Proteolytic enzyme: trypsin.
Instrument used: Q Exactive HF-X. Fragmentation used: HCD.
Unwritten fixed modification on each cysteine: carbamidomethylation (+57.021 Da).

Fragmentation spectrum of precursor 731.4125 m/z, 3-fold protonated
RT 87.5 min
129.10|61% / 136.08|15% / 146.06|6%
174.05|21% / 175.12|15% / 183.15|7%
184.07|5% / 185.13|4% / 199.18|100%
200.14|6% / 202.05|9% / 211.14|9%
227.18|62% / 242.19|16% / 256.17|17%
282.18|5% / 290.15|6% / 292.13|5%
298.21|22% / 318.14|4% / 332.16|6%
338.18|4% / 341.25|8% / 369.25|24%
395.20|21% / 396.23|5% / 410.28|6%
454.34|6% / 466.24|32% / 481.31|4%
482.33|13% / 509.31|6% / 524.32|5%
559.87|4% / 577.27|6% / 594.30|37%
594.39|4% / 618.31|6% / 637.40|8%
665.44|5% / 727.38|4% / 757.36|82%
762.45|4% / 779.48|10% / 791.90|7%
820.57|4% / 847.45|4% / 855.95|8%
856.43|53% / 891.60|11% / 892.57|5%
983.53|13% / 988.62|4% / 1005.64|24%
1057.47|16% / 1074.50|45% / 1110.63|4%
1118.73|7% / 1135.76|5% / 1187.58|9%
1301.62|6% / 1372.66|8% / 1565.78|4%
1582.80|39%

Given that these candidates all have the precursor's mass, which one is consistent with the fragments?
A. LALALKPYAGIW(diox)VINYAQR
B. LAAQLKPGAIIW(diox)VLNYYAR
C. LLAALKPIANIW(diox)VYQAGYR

It's C: LLAALKPIANIW(diox)VYQAGYR.

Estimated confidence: 90%
Peak assignments: y_1 = 175.12; y_2 = 338.18; y_3 = 395.20; y_4 = 466.24; y_5 = 594.30; y_6 = 757.36; y_7 = 856.43; y_8 = 1074.50; y_9 = 1187.58; y_10 = 1301.62; y_11 = 1372.66; y_13 = 1582.80; y_13(2+) = 791.90; y_14(2+) = 855.95; y_17(2+) = 983.53; b_2 = 227.18; b_3 = 298.21; b_4 = 369.25; b_5 = 482.33; b_8 = 820.57; b_9 = 891.60; b_10 = 1005.64; b_11 = 1118.73; b_11(2+) = 559.87; y_5-NH3 = 577.27; y_8-NH3 = 1057.47; y_13-NH3 = 1565.78; b_10-NH3 = 988.62; a_2 = 199.18; a_4 = 341.25; a_5 = 454.34; int PI-CO = 183.15; int LA = 185.13; int PI = 211.14; int LK = 242.19; int LAA = 256.17; int PIA = 282.18; int W(diox)V-CO = 290.15; int YQ = 292.13; int W(diox)V = 318.14; int IW(diox) = 332.16; int ALKP = 410.28; int PIANI = 509.31; int PIANIW(diox) = 727.38; Imm-Y = 136.08